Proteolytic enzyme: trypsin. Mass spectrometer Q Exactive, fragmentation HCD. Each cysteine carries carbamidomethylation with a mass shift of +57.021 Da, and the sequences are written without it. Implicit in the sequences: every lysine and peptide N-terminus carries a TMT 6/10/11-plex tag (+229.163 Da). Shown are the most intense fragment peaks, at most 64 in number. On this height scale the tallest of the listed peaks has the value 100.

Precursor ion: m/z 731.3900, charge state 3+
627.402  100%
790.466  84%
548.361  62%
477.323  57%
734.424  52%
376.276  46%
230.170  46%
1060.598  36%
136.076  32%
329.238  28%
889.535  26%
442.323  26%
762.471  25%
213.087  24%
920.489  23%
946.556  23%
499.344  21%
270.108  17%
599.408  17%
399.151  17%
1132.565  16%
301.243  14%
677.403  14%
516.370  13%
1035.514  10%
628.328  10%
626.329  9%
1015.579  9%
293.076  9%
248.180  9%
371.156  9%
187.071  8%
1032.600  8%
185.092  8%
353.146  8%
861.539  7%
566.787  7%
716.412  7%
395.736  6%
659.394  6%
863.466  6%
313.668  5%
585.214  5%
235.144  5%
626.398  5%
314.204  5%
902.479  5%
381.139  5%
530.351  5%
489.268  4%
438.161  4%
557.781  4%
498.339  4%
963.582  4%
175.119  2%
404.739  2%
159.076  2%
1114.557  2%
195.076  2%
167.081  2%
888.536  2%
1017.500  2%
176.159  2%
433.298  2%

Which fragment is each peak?
| m/z | ion |
|---|---|
| 376.276 | y1 +K |
| 477.323 | y2 +T |
| 548.361 | y3 +A |
| 677.403 | y4 +E |
| 734.424 | y5 +G |
| 863.466 | y6 +E |
| 920.489 | y7 +G |
| 1035.514 | y8 +D |
| 1132.565 | y9 +P |
| 566.787 | y9 2+ |
| 329.238 | b1 +V |
| 442.323 | b2 +L |
| 499.344 | b3 +G |
| 627.402 | b4 +Q |
| 790.466 | b5 +Y |
| 889.535 | b6 +V |
| 946.556 | b7 +G |
| 1060.598 | b8 +N |
| 530.351 | y3-H2O |
| 659.394 | y4-H2O |
| 716.412 | y5-H2O |
| 902.479 | y7-H2O |
| 1017.500 | y8-H2O |
| 1114.557 | y9-H2O |
| 557.781 | y9-H2O 2+ |
| 301.243 | a1 |
| 599.408 | a4 |
| 762.471 | a5 |
| 861.539 | a6 |
| 1032.600 | a8 |
| 159.076 | internal-GE-CO |
| 185.092 | internal-PD-CO |
| 187.071 | internal-GE |
| 213.087 | internal-PD |
| 270.108 | internal-PDG |
| 399.151 | internal-PDGE |
| 585.214 | internal-PDGEGE |
| 136.076 | Y immonium |
| 230.170 | tag ion |

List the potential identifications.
{"VLGQYVGNPDGEGEATK": "firm, 99%"}